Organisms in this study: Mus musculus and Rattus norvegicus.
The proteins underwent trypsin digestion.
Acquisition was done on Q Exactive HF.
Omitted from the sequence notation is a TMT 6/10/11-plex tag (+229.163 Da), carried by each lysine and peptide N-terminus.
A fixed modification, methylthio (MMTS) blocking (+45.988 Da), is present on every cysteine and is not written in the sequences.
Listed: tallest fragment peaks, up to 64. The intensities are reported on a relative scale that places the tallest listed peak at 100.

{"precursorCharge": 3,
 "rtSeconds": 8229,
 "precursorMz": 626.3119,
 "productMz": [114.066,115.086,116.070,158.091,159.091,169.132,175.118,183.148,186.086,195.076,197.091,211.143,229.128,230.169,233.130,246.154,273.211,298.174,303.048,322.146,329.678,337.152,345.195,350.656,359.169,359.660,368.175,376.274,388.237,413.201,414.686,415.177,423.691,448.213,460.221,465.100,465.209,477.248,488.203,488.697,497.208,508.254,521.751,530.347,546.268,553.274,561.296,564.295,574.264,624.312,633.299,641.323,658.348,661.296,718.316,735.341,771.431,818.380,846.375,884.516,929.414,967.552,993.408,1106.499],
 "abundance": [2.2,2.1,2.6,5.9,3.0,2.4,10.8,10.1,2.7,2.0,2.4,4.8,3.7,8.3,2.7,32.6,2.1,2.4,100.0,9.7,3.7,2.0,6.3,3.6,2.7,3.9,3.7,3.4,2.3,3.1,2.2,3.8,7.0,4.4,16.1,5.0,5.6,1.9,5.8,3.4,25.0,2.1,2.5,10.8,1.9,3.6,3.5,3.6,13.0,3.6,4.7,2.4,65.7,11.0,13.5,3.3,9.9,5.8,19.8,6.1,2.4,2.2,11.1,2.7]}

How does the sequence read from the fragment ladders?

Converting the precursor at m/z 626.3119 (3+) to neutral mass gives 1875.914 Da.

y-ion ladder, read starting at the C-terminus, from H2O plus a proton (19.018):
y1 175.118: +156.100 = R
y2 246.154: +71.036 = A
y4 448.213: +202.059 = a gap, perhaps A + M, or D + S
y5 561.296: +113.083 = L/I
y6 658.348: +97.052 = P
y7 771.431: +113.083 = L/I
y8 884.516: +113.085 = L/I
The whole peptide (MH+) lies 992.41 above the last y ion, matching a gap, not read here

b-ion ladder, read starting at the N-terminus, from a single proton (1.007):
b1 345.195: +344.188 = D with the terminal +229.16
b2 460.221: +115.026 = D
b3 574.264: +114.043 = N
b4 661.296: +87.032 = S
b5 718.316: +57.020 = G
b6 846.375: +128.059 = Q
b7 993.408: +147.033 = M(+15.99)
b8 1106.499: +113.091 = L/I

So far the sequence reads DDNSGQM(+15.99)LLPL{202.059}AR, with masses in place of the unread parts. Leu and Ile weigh the same, so both are written L.

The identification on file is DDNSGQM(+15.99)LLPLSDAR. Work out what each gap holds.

SD accounts for the 202.059 gap (calc. 202.059).
The peptide's calculated mass is 1875.920 Da.

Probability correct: 99%
What each peak is:
ion	m/z
y1-NH3	158.09
y1	175.12
LP-CO internal	183.15
GQ internal	186.09
LP internal	211.14
y2-NH3	229.13
intact tag	230.17
y2	246.15
PLS internal	298.17
y6 2+	329.68
b1	345.20
PLSD internal	413.20
y4	448.21
b2	460.22
a3	546.27
y5	561.30
b3	574.26
a4	633.30
y6-NH3	641.32
y6	658.35
b4	661.30
b5	718.32
y7	771.43
a6	818.38
b6	846.38
y8	884.52
b7-CH4SO	929.41
y9-CH4SO	967.55
b7	993.41
b8	1106.50